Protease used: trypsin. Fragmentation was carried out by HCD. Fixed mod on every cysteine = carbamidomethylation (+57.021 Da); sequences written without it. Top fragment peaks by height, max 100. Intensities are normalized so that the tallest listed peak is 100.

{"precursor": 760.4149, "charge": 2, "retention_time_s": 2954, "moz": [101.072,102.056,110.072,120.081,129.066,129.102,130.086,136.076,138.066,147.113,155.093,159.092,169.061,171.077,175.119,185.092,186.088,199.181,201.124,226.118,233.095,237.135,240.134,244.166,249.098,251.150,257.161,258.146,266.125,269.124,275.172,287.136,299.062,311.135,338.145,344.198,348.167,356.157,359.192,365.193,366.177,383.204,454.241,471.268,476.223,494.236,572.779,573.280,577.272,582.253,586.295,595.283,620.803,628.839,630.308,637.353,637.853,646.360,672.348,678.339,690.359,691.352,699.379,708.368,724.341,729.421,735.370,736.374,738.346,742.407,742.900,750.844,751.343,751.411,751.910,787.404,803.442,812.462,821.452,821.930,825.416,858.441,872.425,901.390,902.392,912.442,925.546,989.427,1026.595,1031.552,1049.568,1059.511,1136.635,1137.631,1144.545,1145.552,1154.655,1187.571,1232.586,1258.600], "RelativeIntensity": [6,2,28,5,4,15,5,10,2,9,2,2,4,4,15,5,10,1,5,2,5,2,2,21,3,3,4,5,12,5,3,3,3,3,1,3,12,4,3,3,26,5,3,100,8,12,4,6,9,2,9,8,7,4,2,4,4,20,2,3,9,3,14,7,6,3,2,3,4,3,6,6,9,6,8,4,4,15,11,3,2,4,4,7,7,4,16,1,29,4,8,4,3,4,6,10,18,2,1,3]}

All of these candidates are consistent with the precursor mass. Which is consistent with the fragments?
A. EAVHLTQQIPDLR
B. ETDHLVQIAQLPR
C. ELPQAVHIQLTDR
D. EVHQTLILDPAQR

EVHQTLILDPAQR, listed as D.

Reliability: 0.99
Ions assigned: Imm-Q 101.072; a1 102.056; Imm-H 110.072; y1 175.119; a2 201.124; int(VH) 237.135; int(HQ) 266.125; b3-18 348.167; int(VHQ) 365.193; b3 366.177; y4-17 454.241; y4 471.268; b4-18 476.223; b4 494.236; b5-18 577.272; y5 586.295; b5 595.283; y11-18(2+) 637.353; y11-17(2+) 637.853; y11(2+) 646.360; b6-18 690.359; y6 699.379; b6 708.368; precursor-18(2+) 751.411; precursor-18(2+)+i 751.910; b7-18 803.442; y7 812.462; b7 821.452; y8 925.546; y9 1026.595; b9-18 1031.552; b9 1049.568; y10-18 1136.635; y10-17 1137.631; y10 1154.655